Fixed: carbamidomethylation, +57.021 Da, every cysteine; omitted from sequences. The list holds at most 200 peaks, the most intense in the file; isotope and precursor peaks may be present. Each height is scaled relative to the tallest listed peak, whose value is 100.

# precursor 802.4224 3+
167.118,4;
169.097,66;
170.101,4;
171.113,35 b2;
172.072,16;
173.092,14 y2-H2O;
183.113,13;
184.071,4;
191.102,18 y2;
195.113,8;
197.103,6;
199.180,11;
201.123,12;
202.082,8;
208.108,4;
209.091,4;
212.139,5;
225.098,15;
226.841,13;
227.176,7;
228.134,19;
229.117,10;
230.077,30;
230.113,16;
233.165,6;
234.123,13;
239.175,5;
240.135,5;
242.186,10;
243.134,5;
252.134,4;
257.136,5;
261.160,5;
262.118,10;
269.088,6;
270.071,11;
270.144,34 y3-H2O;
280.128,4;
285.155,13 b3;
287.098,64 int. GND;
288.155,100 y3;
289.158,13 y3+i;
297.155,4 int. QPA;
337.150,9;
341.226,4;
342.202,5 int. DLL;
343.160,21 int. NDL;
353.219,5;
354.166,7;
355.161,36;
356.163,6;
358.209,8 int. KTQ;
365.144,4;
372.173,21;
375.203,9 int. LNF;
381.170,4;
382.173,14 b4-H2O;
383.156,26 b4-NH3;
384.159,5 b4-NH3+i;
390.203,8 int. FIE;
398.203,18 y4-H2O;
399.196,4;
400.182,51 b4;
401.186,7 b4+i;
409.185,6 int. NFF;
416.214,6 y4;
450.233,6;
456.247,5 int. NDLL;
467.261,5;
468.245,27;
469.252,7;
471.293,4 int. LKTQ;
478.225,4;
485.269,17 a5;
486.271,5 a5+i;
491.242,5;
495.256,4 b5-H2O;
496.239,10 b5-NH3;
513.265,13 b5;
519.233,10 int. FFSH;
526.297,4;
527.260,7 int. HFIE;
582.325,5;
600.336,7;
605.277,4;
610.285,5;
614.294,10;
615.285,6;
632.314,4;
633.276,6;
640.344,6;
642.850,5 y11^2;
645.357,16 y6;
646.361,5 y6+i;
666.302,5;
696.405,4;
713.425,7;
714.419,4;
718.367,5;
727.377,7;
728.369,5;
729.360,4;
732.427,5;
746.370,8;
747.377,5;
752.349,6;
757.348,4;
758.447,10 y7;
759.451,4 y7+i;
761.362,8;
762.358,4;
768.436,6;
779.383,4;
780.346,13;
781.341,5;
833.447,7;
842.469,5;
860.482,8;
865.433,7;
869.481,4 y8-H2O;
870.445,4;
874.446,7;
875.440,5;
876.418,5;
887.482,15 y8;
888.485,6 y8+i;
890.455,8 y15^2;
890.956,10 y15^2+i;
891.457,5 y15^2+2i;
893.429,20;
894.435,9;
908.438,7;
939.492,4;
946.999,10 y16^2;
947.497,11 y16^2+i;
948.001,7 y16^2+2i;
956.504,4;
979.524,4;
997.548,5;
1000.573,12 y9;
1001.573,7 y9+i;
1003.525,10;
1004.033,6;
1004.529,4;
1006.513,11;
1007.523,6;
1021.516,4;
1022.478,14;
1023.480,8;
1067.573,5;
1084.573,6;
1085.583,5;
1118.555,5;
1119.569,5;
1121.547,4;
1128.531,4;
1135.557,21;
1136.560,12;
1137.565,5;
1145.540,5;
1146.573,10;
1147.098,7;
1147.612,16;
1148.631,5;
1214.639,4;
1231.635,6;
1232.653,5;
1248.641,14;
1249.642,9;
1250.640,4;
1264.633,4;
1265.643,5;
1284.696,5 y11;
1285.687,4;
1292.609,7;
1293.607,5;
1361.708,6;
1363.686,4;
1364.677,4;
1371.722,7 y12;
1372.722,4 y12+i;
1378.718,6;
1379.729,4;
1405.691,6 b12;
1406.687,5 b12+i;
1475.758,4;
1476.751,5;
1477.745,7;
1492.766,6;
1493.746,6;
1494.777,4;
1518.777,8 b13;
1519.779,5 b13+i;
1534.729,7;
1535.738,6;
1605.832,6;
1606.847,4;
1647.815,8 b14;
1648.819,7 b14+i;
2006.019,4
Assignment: IGNDLLNFFSHFIELKTQPAT (confident)
Modifications: none | Theoretical neutral mass: 2404.2427 Da | Mass error: +1.1 ppm | Share of listed intensity explained: 40% | Cleavages seen: 14 of 20 | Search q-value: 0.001 | Protein match: Apolipoprotein A-II (APOA2, P83704) | Location: 56-76 | Precursor neutral mass: 2404.245 Da

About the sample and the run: The sample was sourced from Equus caballus. Plasma lysed in Na2CO3 with inhibitors, sonicated, urea/thiourea denatured, reduced (DTT), alkylated (iodoacetamide), Lys-C/trypsin digested, lipids precipitated with formic acid, desalted; processed in batches of 12; LC-MS/MS on Orbitrap (Exactive Plus / Exploris 480). Recorded for this sample: health: non-pregnant; time: day 14 post-ovulation. Proteins were digested with trypsin. Precursors were fragmented using HCD.